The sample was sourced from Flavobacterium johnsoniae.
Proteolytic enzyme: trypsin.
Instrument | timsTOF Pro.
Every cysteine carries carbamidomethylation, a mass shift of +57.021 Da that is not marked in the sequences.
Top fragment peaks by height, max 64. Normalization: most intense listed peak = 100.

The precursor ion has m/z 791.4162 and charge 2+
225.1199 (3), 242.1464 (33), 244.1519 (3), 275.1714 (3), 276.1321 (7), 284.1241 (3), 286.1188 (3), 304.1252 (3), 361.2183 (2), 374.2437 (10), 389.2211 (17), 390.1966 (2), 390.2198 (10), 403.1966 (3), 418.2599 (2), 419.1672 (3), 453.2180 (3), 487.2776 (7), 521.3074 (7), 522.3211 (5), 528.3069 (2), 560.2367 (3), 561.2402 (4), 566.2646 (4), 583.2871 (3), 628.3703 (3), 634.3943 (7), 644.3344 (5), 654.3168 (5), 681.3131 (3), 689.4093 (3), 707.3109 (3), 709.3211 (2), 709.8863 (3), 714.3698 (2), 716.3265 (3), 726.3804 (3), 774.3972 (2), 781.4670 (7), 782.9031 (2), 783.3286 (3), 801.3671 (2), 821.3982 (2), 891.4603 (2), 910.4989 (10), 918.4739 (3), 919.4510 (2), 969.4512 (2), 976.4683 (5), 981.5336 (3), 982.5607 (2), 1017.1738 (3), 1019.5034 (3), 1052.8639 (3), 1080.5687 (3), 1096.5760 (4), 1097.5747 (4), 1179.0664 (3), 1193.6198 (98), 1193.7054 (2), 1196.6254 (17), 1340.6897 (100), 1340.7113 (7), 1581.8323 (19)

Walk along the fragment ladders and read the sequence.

Precursor record: m/z 791.4162 | charge 2+ | neutral mass 1580.818 Da.

y ladder, starting at 19.018 for water plus a proton, read from the C-terminus:
y? 275.1714: +256.1536 = a gap that could be K + Q
y? 374.2437: +99.0723 = V
y? 521.3074: +147.0637 = F
y? 634.3943: +113.0869 = L/I
y? 781.4670: +147.0727 = F
y? 910.4989: +129.0319 = E
y? 981.5336: +71.0347 = A
y? 1096.5760: +115.0424 = D
y? 1193.6198: +97.0438 = P
y? 1340.6897: +147.0699 = F
The last y ion falls 241.14 short of MH+, which corresponds to a gap that could be L/I + Q

The b series is read from the N-terminus and starts from a proton (1.007):
b2 242.1464: +241.1391 = a gap that could be L/I + Q
b3 389.2211: +147.0747 = F
b? 801.3671: +412.1460 = a gap (residues unknown)

Sequence with mass gaps: <241.1391>FPDAEFLFV<256.1536>. Mass does not tell L from I, so L stands for either.

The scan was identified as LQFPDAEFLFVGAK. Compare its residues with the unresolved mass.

The gap of 241.1391 is LQ, calculated 241.143.
The gap of 256.1536 is GAK, calculated 256.154.
The whole peptide comes to 1580.824 Da, against 1580.818 measured.

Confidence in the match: 0.99
Fragment ions: 275.1714 = y3+, 374.2437 = y4+, 521.3074 = y5+, 634.3943 = y6+, 781.4670 = y7+, 910.4989 = y8+, 981.5336 = y9+, 1096.5760 = y10+, 1193.6198 = y11+, 1340.6897 = y12+, 242.1464 = b2+, 389.2211 = b3+, 801.3671 = b7+, 225.1199 = b2-NH3+, 583.2871 = b5-H2O+, 654.3168 = b6-H2O+, 361.2183 = a3+, 782.9031 = precursor-NH3++, 1581.8323 = precursor+, 276.1321 = int. QF, 284.1241 = int. PDA, 560.2367 = int. PDAEF, 1097.5747 = y10+ M+1